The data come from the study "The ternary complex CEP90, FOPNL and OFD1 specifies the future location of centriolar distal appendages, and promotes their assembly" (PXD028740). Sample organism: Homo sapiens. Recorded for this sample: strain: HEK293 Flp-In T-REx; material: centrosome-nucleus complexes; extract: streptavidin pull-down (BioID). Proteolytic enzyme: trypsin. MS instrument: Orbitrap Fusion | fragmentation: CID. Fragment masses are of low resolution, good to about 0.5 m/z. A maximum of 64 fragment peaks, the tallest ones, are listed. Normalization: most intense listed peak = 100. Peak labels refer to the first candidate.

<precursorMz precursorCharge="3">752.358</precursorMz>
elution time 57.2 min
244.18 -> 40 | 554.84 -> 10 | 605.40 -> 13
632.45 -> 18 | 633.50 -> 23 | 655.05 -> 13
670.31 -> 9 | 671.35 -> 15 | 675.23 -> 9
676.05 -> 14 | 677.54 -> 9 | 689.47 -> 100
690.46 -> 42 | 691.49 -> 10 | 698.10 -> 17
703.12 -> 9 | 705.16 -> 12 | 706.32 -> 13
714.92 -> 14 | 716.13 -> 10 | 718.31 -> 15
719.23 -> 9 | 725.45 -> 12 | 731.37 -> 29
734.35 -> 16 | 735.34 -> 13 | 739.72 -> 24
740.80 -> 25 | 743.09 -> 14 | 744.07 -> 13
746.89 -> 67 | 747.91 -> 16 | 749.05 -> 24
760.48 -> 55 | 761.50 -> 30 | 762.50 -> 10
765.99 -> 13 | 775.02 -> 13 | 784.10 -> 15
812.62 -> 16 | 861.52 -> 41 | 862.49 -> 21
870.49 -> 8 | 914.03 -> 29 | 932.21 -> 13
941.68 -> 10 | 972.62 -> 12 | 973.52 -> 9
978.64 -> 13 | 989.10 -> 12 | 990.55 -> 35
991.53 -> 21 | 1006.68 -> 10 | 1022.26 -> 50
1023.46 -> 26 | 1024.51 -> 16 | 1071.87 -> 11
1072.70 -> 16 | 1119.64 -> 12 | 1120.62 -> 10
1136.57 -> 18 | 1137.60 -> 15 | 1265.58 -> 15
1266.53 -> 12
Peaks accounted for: y7+ 689.47, y8+ 760.48, y7+ isotope 690.46, y9+ 861.52, y2+ 244.18, y10+ 990.55, b11++ 633.50, y9+ isotope 862.49, y10+ isotope 991.53, y6+ 632.45, b10+ 1136.57, b12++ 698.10, b15++ 812.62, b6+ 734.35, b10+ isotope 1137.60, b14++ 784.10, b11+ 1265.58, b14-H2O++ 775.02, b11+ isotope 1266.53, y11+ 1119.64, b19++ 1006.68, y11+ isotope 1120.62
Assignment: SKEELM(+15.99)SSDLEETAGSTSIPK, 0.99
Mods: oxidation on M6
Chemical formula: C92H155N23O40S
Theoretical neutral mass: 2254.0522 Da
Bond coverage: 8 of 20
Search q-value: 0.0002
Protein: Nucleolar protein 56 (NOP56, O00567)
Location: 513-533
Species: Homo sapiens
Measured neutral mass: 2254.052 Da
Specificity: one end was not made by the enzyme